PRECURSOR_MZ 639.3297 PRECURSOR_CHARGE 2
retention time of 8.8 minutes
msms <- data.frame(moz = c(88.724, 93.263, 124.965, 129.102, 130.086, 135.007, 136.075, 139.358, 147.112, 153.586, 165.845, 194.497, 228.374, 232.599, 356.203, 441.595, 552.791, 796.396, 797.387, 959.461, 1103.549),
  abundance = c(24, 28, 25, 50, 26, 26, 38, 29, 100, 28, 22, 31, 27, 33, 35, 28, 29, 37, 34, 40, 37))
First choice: RAQPQAGSYTAK
Match probability: 90%
Matched intensity: 50%; Cleavages seen: 4 of 11; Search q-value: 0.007; Organism: Nitrospira moscoviensis; Measured neutral mass: 1276.645 Da; Order taken from the database: R1-Q3, P4-S8, T10-A11
Marked peaks: 147.11 [y1], 129.10 [y1-H2O], 959.46 [b9], 136.08 [imm. Y], 1103.55 [y11-H2O], 796.40 [b8], 356.20 [b3], 130.09 [y1-NH3]

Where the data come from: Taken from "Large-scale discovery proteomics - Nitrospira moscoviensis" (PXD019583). Species: Nitrospira moscoviensis. Sample details: run type: fraction series; strain: M-1; genome: NZ_CP011801.1; material: cells; medium: NOB mineral salts medium with nitrite; setting: membrane bioreactor, steady state; extract: soluble protein fraction, high pH reversed-phase fractionated; fraction: high pH fraction 2. Enzymatic digestion was performed using trypsin. The instrument in this experiment was Q Exactive.